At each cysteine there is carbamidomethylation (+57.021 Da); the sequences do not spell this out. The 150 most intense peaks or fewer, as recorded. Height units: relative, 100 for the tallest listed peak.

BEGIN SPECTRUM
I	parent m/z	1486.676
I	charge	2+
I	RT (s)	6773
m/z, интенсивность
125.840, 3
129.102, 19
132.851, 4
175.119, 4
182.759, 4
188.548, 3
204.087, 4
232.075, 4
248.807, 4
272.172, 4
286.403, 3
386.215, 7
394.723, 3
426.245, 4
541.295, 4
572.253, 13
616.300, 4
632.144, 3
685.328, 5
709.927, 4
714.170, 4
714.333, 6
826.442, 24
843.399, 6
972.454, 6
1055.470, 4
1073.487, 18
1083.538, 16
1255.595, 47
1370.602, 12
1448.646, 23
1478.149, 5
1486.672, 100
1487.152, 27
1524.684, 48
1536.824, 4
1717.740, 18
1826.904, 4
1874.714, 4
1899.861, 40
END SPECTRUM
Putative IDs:
1. ACKPDLSAETPMFPGN(+0.98)GDEQPLTENPR | 0.99
Mods: deamidation on N16
Formula: C125H194N34O46S2
Calculated mass: 2971.3328 Da
Share of listed intensity explained: 80%
Cleavages seen: 16 of 26
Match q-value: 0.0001
Protein match: Pro-opiomelanocortin (POMC, P01189)
Residues: 49-75
Measured neutral mass: 2971.337 Da
Order not fixed by the main ion series: A1-C2, K3-D5, S7-A8, P11-F13, G17-D18, E19-Q20, P21-L22, T23-E24
Marked peaks: 175.119 is y1, 232.075 is b2, 272.172 is y2, 386.215 is y3, 572.253 is b5, 616.300 is y5, 685.328 is b6, 714.333 is y13++, 826.442 is y7, 843.399 is b8, 972.454 is b9, 1055.470 is b10-H2O, 1073.487 is b10, 1083.538 is y9, 1255.595 is y11, 1370.602 is y12, 1448.646 is b13, 1478.149 is prec-NH3++, 1486.672 is prec++, 1524.684 is y14, 1717.740 is b16, 1899.861 is y17

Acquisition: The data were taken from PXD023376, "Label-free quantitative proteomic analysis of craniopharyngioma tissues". Sample source (organism): Homo sapiens. Sample conditions: material: tumor tissue; clinical group: adamantinomatous craniopharyngioma. Proteins were proteolysed with trypsin. Instrument: Q Exactive Plus (fragmentation by HCD).